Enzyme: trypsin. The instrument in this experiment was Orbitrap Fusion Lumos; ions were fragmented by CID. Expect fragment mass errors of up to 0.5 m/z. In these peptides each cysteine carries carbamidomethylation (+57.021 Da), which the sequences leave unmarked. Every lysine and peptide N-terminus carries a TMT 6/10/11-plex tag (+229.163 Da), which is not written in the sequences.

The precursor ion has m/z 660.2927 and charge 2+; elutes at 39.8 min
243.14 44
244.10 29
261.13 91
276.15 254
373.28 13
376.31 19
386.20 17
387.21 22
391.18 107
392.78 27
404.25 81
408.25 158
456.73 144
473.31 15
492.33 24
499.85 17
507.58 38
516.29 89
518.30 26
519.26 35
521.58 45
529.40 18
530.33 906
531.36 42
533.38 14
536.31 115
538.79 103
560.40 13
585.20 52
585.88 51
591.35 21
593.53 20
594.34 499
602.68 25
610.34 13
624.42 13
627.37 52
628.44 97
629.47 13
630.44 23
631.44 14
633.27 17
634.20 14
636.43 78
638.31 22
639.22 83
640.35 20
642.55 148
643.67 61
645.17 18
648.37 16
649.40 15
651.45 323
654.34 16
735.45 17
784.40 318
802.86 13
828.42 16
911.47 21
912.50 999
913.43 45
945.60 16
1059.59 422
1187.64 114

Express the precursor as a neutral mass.
First m/z − 1.00728, then × 2: 1318.571 Da.

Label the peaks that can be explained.
y(2) +QN: 261.13
y(3) +F: 408.25
y(4) +Q: 536.31
b(2) +DM(+15.99): 492.33
b(4) +YE: 784.40
b(5) +Q: 912.50
b(6) +F: 1059.59
b(7) +Q: 1187.64
y(2)-H2O: 243.14
y(3)-NH3: 391.18
y(4)-H2O: 518.30
y(4)-NH3: 519.26
b(3)-NH3: 638.31
a(3): 627.37
precursor-H2O(2+): 651.45
b(5) M+1: 913.43

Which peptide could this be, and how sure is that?
DM(+15.99)YEQFQN
Conf.: 99%